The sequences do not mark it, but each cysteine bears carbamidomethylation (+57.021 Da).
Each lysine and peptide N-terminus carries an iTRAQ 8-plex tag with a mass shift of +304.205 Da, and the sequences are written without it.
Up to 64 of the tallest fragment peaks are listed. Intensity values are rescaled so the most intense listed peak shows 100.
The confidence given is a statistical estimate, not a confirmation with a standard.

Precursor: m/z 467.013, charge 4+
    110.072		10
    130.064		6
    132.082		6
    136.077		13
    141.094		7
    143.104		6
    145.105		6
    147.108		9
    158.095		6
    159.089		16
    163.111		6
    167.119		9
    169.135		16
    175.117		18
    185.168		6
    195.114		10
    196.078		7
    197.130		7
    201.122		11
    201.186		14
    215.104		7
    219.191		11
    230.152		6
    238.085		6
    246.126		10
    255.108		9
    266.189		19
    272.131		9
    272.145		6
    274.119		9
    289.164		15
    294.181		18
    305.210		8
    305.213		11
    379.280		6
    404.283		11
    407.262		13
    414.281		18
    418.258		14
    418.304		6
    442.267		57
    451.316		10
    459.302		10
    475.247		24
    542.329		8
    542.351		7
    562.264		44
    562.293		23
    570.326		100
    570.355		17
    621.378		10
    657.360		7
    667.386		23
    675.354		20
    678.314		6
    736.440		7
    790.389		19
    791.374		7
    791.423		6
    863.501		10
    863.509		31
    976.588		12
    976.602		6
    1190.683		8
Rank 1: HQPPVLVDLSWNR (99%)
Chemical formula: C78[13C]7H133N24[15N]O22
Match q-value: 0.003
Specificity: one end was not made by the enzyme
Peaks accounted for:
    110.072		10 [H immonium]
    130.064		6 [none]
    132.082		6 [none]
    136.077		13 [none]
    141.094		7 [none]
    143.104		6 [none]
    145.105		6 [none]
    147.108		9 [none]
    158.095		6 [y1-NH3]
    159.089		16 [W immonium]
    163.111		6 [none]
    167.119		9 [internal PP-CO]
    169.135		16 [internal PV-CO]
    175.117		18 [y1]
    185.168		6 [none]
    195.114		10 [internal PP]
    196.078		7 [none]
    197.130		7 [internal PV]
    201.122		11 [internal LS]
    201.186		14 [none]
    215.104		7 [internal VD]
    219.191		11 [none]
    230.152		6 [none]
    238.085		6 [none]
    246.126		10 [none]
    255.108		9 [none]
    266.189		19 [none]
    272.131		9 [y2-NH3]
    272.145		6 [none]
    274.119		9 [internal SW]
    289.164		15 [y2]
    294.181		18 [internal PPV]
    305.210		8 [none]
    305.213		11 [cleaved tag]
    379.280		6 [none]
    404.283		11 [none]
    407.262		13 [internal PPVL]
    414.281		18 [a1]
    418.258		14 [none]
    418.304		6 [none]
    442.267		57 [b1]
    451.316		10 [none]
    459.302		10 [none]
    475.247		24 [y3]
    542.329		8 [a2]
    542.351		7 [none]
    562.264		44 [y4]
    562.293		23 [none]
    570.326		100 [b2]
    570.355		17 [none]
    621.378		10 [none]
    657.360		7 [none]
    667.386		23 [b3]
    675.354		20 [y5]
    678.314		6 [none]
    736.440		7 [none]
    790.389		19 [y6]
    791.374		7 [none]
    791.423		6 [none]
    863.501		10 [b5]
    863.509		31 [none]
    976.588		12 [b6]
    976.602		6 [none]
    1190.683		8 [b8]

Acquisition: Taxon: Arachis hypogaea. Recorded for this sample: run type: fraction series; material: shell; extract: high-pH reversed-phase peptide fraction; itraq channels: mixed treatment conditions. Cleaved with trypsin. Measurements were performed with TripleTOF 5600 as the instrument.